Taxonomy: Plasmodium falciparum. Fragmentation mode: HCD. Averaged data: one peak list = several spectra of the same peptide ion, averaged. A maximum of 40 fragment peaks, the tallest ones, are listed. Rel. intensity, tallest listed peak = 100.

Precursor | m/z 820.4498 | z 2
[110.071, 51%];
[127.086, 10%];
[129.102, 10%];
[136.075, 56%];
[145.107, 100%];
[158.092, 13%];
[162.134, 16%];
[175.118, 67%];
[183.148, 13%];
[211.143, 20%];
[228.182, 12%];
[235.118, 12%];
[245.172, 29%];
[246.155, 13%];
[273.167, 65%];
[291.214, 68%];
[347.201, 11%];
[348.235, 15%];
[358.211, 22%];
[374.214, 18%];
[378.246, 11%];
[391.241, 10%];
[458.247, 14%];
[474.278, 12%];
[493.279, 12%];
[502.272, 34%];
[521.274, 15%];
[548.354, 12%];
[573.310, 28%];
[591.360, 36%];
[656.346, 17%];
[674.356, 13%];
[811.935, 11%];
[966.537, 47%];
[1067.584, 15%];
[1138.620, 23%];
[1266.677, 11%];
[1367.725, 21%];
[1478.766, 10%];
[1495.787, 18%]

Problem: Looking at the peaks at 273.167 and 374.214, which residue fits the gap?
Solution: Subtraction gives 101.047, which matches the residue mass of threonine (T) (101.048).

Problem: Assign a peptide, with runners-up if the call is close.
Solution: (itraq4)-QTQATPLFYVTAR
Assignment confidence: almost certain
Lower-ranked matches: none in contention

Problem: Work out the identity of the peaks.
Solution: 145.11 is whole tag, 175.12 is y1, 273.17 is b1, 136.08 is Y immonium, 966.54 is y8, 502.27 is b3, 245.17 is a1, 573.31 is b4, 1138.62 is y10, 358.21 is int(PLF), 1367.73 is y12, 211.14 is int(PL), 374.21 is b2, 656.35 is b5-H2O, 521.27 is int(PLFY), 1067.58 is y9, 183.15 is int(PL-CO), 674.36 is b5, 158.09 is y1-NH3, 246.16 is y2, 474.28 is a3, 347.20 is y3, 811.94 is prec-NH3++, 1266.68 is y11